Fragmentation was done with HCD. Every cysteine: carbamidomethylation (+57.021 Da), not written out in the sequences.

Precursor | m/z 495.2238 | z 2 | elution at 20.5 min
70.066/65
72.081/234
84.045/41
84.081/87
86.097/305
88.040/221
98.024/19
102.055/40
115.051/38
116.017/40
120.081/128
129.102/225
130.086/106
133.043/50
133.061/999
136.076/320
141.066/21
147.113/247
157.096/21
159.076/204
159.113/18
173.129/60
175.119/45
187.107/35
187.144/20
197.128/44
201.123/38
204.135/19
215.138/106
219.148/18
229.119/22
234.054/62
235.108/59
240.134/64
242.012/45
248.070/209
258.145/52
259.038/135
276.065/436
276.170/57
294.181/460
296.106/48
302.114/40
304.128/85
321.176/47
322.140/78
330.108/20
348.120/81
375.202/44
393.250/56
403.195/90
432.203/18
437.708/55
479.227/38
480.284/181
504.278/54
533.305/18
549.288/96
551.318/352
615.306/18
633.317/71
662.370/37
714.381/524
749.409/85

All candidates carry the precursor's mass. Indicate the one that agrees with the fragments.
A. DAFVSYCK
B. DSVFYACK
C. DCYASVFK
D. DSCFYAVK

Choice C, DCYASVFK.

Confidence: 99%
Peak annotations: y1 = 147.113 | y2 = 294.181 | y3 = 393.250 | y4 = 480.284 | y5 = 551.318 | y6 = 714.381 | y7^2 = 437.708 | b2 = 276.065 | y1-18 = 129.102 | y1-17 = 130.086 | y2-18 = 276.170 | y5-18 = 533.305 | a1 = 88.040 | a2 = 248.070 | AS-18 internal = 141.066 | AS internal = 159.076 | SV-28 internal = 159.113 | SV internal = 187.107 | YA internal = 235.108 | ASV-18 internal = 240.134 | ASV internal = 258.145 | YAS-18 internal = 304.128 | YAS internal = 322.140 | imm(V) = 72.081 | imm(K-17) = 84.081 | imm(F) = 120.081 | imm(C(cam)) = 133.043 | imm(Y) = 136.076